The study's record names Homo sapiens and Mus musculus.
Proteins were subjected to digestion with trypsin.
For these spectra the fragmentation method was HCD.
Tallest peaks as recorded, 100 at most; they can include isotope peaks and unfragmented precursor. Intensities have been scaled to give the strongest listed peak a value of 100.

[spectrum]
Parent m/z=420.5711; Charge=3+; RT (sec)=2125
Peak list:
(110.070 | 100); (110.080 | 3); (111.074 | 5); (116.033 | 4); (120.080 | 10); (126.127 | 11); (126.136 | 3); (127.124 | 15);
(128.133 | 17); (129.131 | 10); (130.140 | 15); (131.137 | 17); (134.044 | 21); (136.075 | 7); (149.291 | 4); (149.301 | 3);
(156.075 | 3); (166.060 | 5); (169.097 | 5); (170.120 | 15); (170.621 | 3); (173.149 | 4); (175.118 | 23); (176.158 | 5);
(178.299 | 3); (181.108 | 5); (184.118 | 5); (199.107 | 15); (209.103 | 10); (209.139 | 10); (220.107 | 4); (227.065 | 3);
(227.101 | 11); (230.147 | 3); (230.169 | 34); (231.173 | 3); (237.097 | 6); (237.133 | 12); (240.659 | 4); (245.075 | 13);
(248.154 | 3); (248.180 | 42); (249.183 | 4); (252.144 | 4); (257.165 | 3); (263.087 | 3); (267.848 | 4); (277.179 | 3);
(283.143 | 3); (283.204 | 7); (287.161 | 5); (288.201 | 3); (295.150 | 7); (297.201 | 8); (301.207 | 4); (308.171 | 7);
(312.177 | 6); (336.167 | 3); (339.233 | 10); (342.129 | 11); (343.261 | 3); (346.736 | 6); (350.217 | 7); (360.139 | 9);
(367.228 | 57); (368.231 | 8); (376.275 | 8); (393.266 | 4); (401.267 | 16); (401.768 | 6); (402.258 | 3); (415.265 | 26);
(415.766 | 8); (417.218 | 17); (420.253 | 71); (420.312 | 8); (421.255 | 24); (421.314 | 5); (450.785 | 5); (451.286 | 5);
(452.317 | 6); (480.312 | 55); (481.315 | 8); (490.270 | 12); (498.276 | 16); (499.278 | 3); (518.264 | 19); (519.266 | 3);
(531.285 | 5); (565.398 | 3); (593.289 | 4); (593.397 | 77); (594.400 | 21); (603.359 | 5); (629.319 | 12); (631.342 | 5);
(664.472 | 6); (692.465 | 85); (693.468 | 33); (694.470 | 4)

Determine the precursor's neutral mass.
Result 1258.691 Da; calc: (m/z − 1.00728) × 3.

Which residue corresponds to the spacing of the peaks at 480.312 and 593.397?
The gap is 113.085, which matches leucine or isoleucine (L/I), residue mass 113.084.

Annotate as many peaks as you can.
mz,ion
134.044,y1 +D
263.087,y2 +E
360.139,y3 +P
367.228,b1 +(tmt)-H
184.118,b1++
480.312,b2 +L
240.659,b2++
593.397,b3 +L
297.201,b3++
692.465,b4 +V
346.736,b4++
415.265,b5++ +H
450.785,b6++ +A
116.033,y1-H2O
245.075,y2-H2O
342.129,y3-H2O
339.233,a1
452.317,a2
565.398,a3
664.472,a4
169.097,int(AP)
181.108,int(HA-CO)
199.107,int(PE-CO)
209.103,int(HA)
209.139,int(VH-CO)
227.101,int(PE)
237.133,int(VH)
308.171,int(VHA)
350.217,int(LVH)
421.255,int(LVHA)
110.070,H immonium
230.169,intact tag
126.127,tag reporter
126.136,tag reporter
127.124,tag reporter
128.133,tag reporter
129.131,tag reporter
130.140,tag reporter
131.137,tag reporter
111.074,H immonium isotope
231.173,intact tag isotope
368.231,b1 isotope
415.766,b5++ isotope
451.286,b6++ isotope
481.315,b2 isotope
594.400,b3 isotope
693.468,b4 isotope
694.470,b4 2nd isotope

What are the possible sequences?
  (tmt)-HLLVHAPED	confident, 99%

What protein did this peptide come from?
ATP-citrate synthase (ACLY, P53396, Homo sapiens), residues 168 to 176 (not unique: other genes encoding it, 1).